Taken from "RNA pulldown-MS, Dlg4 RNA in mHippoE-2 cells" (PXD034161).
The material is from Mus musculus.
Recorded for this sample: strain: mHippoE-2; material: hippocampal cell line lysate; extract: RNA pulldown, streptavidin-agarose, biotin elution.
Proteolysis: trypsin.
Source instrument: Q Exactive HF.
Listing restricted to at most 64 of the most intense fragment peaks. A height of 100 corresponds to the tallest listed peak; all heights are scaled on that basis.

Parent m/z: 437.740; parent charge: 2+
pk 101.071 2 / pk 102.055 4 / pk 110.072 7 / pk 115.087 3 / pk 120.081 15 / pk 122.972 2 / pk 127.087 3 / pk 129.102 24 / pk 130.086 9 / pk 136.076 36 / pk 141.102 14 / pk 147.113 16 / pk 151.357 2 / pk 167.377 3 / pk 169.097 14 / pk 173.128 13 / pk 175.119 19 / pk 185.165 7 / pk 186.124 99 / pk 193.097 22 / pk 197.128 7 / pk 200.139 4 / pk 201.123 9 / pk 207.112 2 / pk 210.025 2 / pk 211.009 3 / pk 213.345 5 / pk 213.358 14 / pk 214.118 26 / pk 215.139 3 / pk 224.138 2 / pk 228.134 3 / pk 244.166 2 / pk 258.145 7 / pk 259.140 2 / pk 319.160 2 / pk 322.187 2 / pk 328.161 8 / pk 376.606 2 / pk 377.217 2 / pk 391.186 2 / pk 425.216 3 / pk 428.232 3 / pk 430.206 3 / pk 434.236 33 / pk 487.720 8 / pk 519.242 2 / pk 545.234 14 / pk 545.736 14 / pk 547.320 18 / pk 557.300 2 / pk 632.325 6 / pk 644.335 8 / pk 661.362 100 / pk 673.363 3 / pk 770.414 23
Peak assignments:
y6	661.36
a2	186.12
y4	434.24
b2	214.12
y1	175.12
y5	547.32
y6-17	644.34
b3	328.16
internal NL-28	200.14
internal NL	228.13
y3	377.22
y2-17	259.14
Likeliest peptide: NVNLGTTR (99%)
Formula: C35H63N13O13 | Calculated monoisotopic mass: 873.4668 Da | Intensity explained: 49% | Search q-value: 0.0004 | Protein's organism: Mus musculus | Measured neutral mass: 873.465 Da